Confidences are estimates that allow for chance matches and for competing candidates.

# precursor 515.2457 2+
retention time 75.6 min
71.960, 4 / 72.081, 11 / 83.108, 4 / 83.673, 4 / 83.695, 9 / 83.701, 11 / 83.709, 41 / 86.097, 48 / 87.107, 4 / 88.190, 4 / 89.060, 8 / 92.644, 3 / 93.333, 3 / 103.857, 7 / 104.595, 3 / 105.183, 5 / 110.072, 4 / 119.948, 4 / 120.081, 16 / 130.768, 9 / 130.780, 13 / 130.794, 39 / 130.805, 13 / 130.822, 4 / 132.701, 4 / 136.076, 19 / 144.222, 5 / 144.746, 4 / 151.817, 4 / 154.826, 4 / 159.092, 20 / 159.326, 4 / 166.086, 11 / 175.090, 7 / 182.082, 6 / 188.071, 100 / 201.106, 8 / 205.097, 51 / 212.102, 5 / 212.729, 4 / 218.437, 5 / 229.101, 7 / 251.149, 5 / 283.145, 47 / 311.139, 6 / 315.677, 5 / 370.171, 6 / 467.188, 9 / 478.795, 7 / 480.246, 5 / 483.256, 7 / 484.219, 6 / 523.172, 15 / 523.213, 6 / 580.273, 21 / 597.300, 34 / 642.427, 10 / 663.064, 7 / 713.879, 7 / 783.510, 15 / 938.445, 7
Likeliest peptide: NPTGNLPMW (0.99)
PTMs: none
Explained intensity: 27%
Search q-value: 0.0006
Measured neutral mass: 1028.477 Da
Assigned peaks: 86.10 (imm L/I); 159.09 (imm W); 205.10 (y1); 212.10 (b2); 370.17 (b4); 467.19 (b5-NH3); 483.26 (internal-PTGNL); 484.22 (b5); 580.27 (b6-NH3); 597.30 (b6)

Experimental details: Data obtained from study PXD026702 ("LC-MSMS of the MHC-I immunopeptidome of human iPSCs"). The material is from Homo sapiens. The sample: strain: Fibro-iPSC; material: cells; treatment: interferon gamma; dose: 40 ng/mL; time: 72 hours; extract: MHC class I immunoprecipitation (W6/32). The peptides under study were measured in the absence of a protease digestion step. Run on Q Exactive HF.